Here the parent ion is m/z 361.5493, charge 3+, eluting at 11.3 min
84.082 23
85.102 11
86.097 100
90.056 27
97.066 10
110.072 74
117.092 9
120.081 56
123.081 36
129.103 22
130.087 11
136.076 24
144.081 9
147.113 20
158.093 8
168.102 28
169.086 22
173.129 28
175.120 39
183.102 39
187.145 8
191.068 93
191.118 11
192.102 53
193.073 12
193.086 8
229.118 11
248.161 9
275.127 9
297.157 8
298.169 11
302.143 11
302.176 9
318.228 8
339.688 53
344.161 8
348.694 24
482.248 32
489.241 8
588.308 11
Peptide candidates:
* RTSHITVVVA (60%)
Peak assignments:
84.082 23 none
85.102 11 none
86.097 100 imm(L/I)
90.056 27 y1
97.066 10 none
110.072 74 imm(H)
117.092 9 none
120.081 56 none
123.081 36 none
129.103 22 none
130.087 11 none
136.076 24 none
144.081 9 none
147.113 20 none
158.093 8 none
168.102 28 none
169.086 22 none
173.129 28 none
175.120 39 none
183.102 39 none
187.145 8 none
191.068 93 none
191.118 11 none
192.102 53 none
193.073 12 none
193.086 8 none
229.118 11 none
248.161 9 none
275.127 9 none
297.157 8 none
298.169 11 b5++
302.143 11 none
302.176 9 none
318.228 8 none
339.688 53 b6-H2O++
344.161 8 none
348.694 24 b6++
482.248 32 b4
489.241 8 none
588.308 11 none

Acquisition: Biological source: Nitrospira moscoviensis. Conditions of this sample: strain: M-1; genome: NZ_CP011801.1; material: cells; medium: NOB mineral salts medium with nitrite; setting: membrane bioreactor, steady state; extract: membrane protein fraction (DDM solubilised). The proteins were cleaved with trypsin. The mass spectrometer used for acquisition was Q Exactive.